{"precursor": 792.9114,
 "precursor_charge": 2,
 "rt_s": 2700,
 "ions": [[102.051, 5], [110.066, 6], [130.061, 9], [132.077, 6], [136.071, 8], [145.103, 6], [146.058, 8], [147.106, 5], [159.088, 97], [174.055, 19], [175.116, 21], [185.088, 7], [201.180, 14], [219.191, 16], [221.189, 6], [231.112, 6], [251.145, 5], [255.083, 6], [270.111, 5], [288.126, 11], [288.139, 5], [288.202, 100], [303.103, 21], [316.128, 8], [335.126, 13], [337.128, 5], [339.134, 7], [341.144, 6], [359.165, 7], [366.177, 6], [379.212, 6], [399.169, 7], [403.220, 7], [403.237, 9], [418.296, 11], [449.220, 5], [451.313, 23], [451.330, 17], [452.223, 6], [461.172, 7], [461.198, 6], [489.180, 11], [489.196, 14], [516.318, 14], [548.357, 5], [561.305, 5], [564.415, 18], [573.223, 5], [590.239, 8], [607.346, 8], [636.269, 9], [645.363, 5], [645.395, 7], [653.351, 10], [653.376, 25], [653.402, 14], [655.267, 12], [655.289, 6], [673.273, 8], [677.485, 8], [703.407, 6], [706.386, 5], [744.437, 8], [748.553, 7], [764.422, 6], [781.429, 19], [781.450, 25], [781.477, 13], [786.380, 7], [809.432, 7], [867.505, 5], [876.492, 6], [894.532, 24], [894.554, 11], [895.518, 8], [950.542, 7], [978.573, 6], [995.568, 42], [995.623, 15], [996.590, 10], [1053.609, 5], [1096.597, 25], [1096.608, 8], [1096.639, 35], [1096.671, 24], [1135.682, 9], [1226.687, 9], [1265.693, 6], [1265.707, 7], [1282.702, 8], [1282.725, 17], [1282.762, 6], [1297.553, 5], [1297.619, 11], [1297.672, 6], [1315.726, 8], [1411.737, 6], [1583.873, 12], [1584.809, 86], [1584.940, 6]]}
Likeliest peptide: (+42.01)-MEWTTLQHLDLR (confidence 0.99)
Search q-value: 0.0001; Residues the ladder does not order: none
Annotated peaks: 174.055 [b1] | 175.116 [y1] | 288.202 [y2] | 303.103 [b2] | 366.177 [int. HLD] | 379.212 [int. LQH] | 403.237 [y3] | 489.180 [b3] | 516.318 [y4] | 590.239 [b4] | 653.376 [y5] | 673.273 [b5-H2O] | 781.429 [y6] | 876.492 [y7-H2O] | 894.532 [y7] | 995.568 [y8] | 1096.608 [y9] | 1282.702 [y10] | 1411.737 [y11]

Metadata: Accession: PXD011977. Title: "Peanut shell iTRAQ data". Sample: Arachis hypogaea. The sample: run type: fraction series; material: shell; extract: high-pH reversed-phase peptide fraction; itraq channels: mixed treatment conditions. The digestion used trypsin. Mass spectrometer used: TripleTOF 5600.